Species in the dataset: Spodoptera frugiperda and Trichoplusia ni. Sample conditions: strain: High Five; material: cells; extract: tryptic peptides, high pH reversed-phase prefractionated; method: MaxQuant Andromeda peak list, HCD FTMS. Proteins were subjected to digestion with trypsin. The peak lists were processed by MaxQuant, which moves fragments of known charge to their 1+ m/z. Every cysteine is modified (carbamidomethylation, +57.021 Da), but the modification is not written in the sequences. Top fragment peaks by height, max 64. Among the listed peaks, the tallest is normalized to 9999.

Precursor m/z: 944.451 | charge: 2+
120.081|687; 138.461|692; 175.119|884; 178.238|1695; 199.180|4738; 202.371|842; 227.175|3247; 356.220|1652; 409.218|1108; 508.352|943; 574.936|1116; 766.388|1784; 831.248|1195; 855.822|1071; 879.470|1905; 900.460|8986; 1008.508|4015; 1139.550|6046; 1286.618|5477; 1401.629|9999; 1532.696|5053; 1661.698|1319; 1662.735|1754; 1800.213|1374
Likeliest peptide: LLEMDFMELQQTYAR
Confidence in the match: very strong
Other possibilities: none found
Mods: none; Elemental formula: C83H130N20O26S2; Matched intensity: 69%; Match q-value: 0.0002; Protein: Protein arginine N-methyltransferase (LOC113498157, A0A7E5VZY1); Residues: 600-614; Protein's organism: Trichoplusia ni; Residues whose order the peaks leave open: Q10-T12, Y13-A14
Fragment annotation: {"F immonium": 120.081, "y1+": 175.119, "a2+": 199.180, "b2+": 227.175, "b3+": 356.220, "y3+": 409.218, "y6+": 766.388, "y7+": 879.470, "y8+": 1008.508, "y9+": 1139.550, "y10+": 1286.618, "y11+": 1401.629, "y12+": 1532.696}